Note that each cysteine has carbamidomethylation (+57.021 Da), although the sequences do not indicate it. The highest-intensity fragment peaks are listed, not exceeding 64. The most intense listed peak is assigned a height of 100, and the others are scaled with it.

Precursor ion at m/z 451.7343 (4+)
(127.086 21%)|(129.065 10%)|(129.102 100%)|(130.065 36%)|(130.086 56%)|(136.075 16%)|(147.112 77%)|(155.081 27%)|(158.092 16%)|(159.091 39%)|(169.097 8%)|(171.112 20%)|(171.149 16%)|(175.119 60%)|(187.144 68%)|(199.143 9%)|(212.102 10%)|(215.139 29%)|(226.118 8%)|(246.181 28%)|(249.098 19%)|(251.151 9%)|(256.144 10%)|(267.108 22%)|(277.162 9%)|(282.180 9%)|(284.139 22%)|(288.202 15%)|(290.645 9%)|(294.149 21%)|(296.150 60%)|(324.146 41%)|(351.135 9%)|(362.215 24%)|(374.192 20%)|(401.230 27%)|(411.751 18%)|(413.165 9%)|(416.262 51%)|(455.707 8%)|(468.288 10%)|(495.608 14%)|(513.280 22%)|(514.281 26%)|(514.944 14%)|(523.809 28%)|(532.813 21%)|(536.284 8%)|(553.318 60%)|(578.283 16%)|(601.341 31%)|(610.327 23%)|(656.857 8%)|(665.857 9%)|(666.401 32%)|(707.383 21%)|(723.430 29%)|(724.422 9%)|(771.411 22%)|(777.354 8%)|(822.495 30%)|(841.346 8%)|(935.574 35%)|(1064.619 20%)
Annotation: -
Shortlist: unknown
Precursor neutral mass: 1802.908 Da

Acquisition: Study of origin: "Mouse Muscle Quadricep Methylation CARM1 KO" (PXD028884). In terms of species, the sample is from Mus musculus. The sample: material: quadriceps muscle; genotype: CARM1 muscle knockout; extract: monomethyl arginine immunoaffinity enrichment. Protease: trypsin. Mass spectrometer Q Exactive HF, fragmentation HCD.